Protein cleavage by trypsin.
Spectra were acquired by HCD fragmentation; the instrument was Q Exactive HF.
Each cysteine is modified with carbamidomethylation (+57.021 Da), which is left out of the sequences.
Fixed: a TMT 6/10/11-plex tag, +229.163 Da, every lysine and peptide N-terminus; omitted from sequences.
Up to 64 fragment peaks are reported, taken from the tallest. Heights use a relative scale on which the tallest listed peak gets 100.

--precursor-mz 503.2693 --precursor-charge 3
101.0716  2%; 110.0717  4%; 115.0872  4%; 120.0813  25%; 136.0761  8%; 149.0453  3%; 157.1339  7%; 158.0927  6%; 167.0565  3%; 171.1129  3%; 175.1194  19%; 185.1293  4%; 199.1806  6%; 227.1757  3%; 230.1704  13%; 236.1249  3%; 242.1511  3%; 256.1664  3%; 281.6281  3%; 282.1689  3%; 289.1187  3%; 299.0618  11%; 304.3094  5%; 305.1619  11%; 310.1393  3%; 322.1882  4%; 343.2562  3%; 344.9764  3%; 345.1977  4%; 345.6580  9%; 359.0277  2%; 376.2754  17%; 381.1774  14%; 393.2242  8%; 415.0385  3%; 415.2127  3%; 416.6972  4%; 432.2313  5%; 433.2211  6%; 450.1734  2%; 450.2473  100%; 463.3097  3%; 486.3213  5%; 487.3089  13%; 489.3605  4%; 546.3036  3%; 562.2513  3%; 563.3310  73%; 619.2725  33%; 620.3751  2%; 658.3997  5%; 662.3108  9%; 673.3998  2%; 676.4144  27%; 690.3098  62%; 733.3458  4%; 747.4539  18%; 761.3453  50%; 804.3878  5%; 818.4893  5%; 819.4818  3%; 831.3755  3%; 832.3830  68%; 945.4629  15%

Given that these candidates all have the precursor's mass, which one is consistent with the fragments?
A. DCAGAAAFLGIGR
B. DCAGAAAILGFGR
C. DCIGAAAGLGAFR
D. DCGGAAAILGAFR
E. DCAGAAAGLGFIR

D, i.e. DCGGAAAILGAFR. Matched b and y ion counts: 2 for A, 2 for B, 8 for C, 16 for D and 2 for E.

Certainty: high
Annotated peaks: 175.1194 is y1 | 322.1882 is y2 | 393.2242 is y3 | 450.2473 is y4 | 563.3310 is y5 | 282.1689 is y5 2+ | 676.4144 is y6 | 747.4539 is y7 | 818.4893 is y8 | 345.1977 is b1 | 562.2513 is b3 | 619.2725 is b4 | 690.3098 is b5 | 761.3453 is b6 | 832.3830 is b7 | 945.4629 is b8 | 158.0927 is y1-NH3 | 305.1619 is y2-NH3 | 433.2211 is y4-NH3 | 546.3036 is y5-NH3 | 662.3108 is a5 | 804.3878 is a7 | 157.1339 is internal-AI-CO | 171.1129 is internal-LG | 185.1293 is internal-AI | 199.1806 is internal-IL-CO | 227.1757 is internal-IL | 242.1511 is internal-LGA | 256.1664 is internal-AAI | 120.0813 is imm. F | 230.1704 is tag ion